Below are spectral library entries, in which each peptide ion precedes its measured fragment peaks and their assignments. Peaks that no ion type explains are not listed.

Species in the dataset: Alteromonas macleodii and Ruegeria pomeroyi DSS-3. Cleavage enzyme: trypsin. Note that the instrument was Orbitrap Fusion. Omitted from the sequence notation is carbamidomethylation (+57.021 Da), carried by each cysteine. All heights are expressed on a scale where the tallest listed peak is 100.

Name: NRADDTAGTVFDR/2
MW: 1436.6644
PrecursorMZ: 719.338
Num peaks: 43
158.092 9 y1-NH3
175.119 100 y1
254.124 33 b2-NH3
263.102 4 int FD
271.151 16 b2
273.119 12 y2-NH3
290.146 6 y2
325.161 5 b3-NH3
342.187 4 b3
420.187 17 y3-NH3
437.214 8 y3
440.188 6 b4-NH3
442.695 4 b9-H2O^2
457.215 44 b4
536.280 5 y4
555.215 9 b5-NH3
572.241 83 b5
637.332 4 y5
653.803 5 y12-NH3^2
673.289 5 b6
694.352 14 y6
710.335 21 precursor-H2O^2
710.827 69 precursor-NH3^2
744.327 6 b7
765.387 15 y7
801.346 8 b8
848.427 3 y8-H2O
866.434 72 y8
874.401 3 a9
884.385 8 b9-H2O
902.394 13 b9
963.453 3 y9-H2O
973.466 10 a10
981.461 35 y9
983.454 4 b10-H2O
1001.461 14 b10
1078.476 3 y10-H2O
1096.488 15 y10
1120.529 3 a11
1148.528 6 b11
1167.525 31 y11
1246.533 6 b12-NH3
1263.559 50 b12
Confidence: near certain

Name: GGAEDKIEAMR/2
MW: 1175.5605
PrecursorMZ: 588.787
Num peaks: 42
158.092 11 a3
173.092 9 int AE-CO
175.119 46 y1
186.087 47 b3
201.087 25 int AE
227.066 6 int ED-H2O
244.129 21 int DK
245.076 29 int ED
258.109 5 int GAE
287.135 9 a4
289.132 9 y2-NH3
297.119 4 b4-H2O
306.160 11 y2
314.171 4 int IEA
315.129 12 b4
316.112 9 int AED
365.699 4 y6-NH3^2
374.213 14 y6^2
377.196 44 y3
412.146 4 b5-H2O
430.156 10 b5
431.727 18 y7^2
487.243 20 y8-H2O^2
488.228 7 y4-H2O
496.248 6 y8^2
506.239 83 y4
531.768 13 y9^2
558.248 5 b6
560.277 15 y10^2
579.782 12 precursor-H2O^2
619.323 100 y5
653.323 6 b7-H2O
671.335 11 b7
730.396 4 y6-NH3
747.417 58 y6
800.377 5 b8
862.444 67 y7
871.415 5 b9
973.480 7 y8-H2O
974.463 5 y8-NH3
991.488 25 y8
1062.517 4 y9
Confidence: near certain

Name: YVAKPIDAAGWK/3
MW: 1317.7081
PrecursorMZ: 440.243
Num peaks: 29
159.077 4 int DA-CO
159.091 26 imm W
171.113 3 int VA
183.149 35 int PI-CO
187.071 4 int DA
200.139 31 int AK
211.144 9 int PI
216.113 6 int GW-CO
235.144 100 a2
244.109 5 int GW
258.108 2 int DAA
263.139 12 b2
315.131 6 int DAAG
326.171 25 int PID
333.192 12 y2
390.213 28 y3
397.208 11 int PIDA
429.229 27 y8^2
461.250 22 y4
468.243 6 int PIDAA
484.766 2 b10-H2O^2
493.276 8 y9^2
525.270 5 int PIDAAG
532.287 24 y5
647.314 38 y6
760.398 16 y7
839.441 5 y8-H2O
857.451 95 y8
985.545 2 y9
Confidence: near certain